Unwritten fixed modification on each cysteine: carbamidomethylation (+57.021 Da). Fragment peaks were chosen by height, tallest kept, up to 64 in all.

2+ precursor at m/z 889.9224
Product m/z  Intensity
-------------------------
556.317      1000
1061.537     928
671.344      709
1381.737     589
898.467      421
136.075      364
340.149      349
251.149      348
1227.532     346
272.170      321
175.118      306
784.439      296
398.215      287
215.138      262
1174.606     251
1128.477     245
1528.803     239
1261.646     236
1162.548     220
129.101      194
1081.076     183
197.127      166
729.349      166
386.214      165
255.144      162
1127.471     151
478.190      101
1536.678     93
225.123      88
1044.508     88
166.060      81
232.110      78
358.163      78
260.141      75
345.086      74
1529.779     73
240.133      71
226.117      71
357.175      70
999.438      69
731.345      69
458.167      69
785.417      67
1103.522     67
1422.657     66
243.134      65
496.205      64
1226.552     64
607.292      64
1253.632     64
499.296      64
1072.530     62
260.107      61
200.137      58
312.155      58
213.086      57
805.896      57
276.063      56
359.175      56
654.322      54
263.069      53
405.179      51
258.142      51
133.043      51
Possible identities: {"EIDCSIYNLDGINPR": "99%"}
Formula: C75H119N21O27S; Backbone bonds with an ion: 13 of 14; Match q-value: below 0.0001; Protein's organism: Mytilus edulis
Labelled peaks: 556.32: y5 | 1061.54: y9 | 671.34: y6 | 898.47: y8 | 136.08: Imm-Y | 340.15: b3-H2O | 272.17: y2 | 175.12: y1 | 784.44: y7 | 215.14: a2 | 1174.61: y10 | 1261.65: y11 | 386.21: y3 | 255.14: y2-NH3 | 225.12: b2-H2O | 1044.51: y9-NH3 | 358.16: b3 | 243.13: b2 | 499.30: y4 | 276.06: internal DC | 654.32: y6-NH3 | 133.04: Imm-C(cam)

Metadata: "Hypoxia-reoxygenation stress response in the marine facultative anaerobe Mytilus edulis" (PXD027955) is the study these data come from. The sample is from Mytilus edulis. Sample details: material: digestive gland mitochondria; extract: phosphoprotein enrichment; treatment: hypoxia-reoxygenation (10 min anoxia, 15 min reoxygenation). Peptides were generated by digestion with trypsin. Acquisition instrument: Q Exactive.